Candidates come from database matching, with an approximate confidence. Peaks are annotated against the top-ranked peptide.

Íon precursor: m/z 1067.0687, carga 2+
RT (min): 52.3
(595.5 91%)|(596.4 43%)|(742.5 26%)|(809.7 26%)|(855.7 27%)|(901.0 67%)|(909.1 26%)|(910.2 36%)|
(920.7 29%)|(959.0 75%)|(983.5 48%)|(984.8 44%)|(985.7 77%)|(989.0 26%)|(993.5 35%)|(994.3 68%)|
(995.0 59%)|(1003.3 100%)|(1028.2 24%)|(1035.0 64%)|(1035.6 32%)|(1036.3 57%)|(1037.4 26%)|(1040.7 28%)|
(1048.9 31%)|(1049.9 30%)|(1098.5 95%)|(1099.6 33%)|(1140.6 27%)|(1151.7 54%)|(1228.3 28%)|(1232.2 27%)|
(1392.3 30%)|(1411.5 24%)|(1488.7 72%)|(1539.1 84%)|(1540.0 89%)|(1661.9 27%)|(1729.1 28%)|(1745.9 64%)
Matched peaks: 1035.6 -> y9, 1539.1 -> y13, 989.0 -> y17²⁺, 595.5 -> b5, 742.5 -> b6 +F, 855.7 -> b7 +L, 983.5 -> b8 +Q, 1098.5 -> b9 +D, 1488.7 -> b12 +ENF, 1745.9 -> b14 +KE, 909.1 -> b15²⁺ +A, 596.4 -> b5 iso1, 1099.6 -> b9 iso1, 1540.0 -> y13 iso1
Shortlist: {"RIPLDFLQDENFKEAVAK": 0.99}
PTMs: none
Elemental formula: C97H153N25O29
Theoretical neutral mass: 2132.1266 Da
Precursor mass error: -1.8 ppm
Intensity explained: 40%
Cleavages seen: 9 of 17
Observed mass: 2132.123 Da
Order not fixed by the main ion series: I2-D5, E10-F12, K13-E14, V16-K18

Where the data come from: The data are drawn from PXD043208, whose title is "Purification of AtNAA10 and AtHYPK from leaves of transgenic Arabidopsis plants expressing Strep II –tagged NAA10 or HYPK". The biological material was derived from Arabidopsis thaliana. Conditions of this sample: material: leaf; time: 6 weeks after germination; medium: soil, short-day; extract: Strep-Tactin XT affinity pull-down eluate. Proteolysis: trypsin. Spectra were recorded on Q Exactive HF using CID fragmentation. Fragment masses are of low resolution, good to about 0.5 m/z.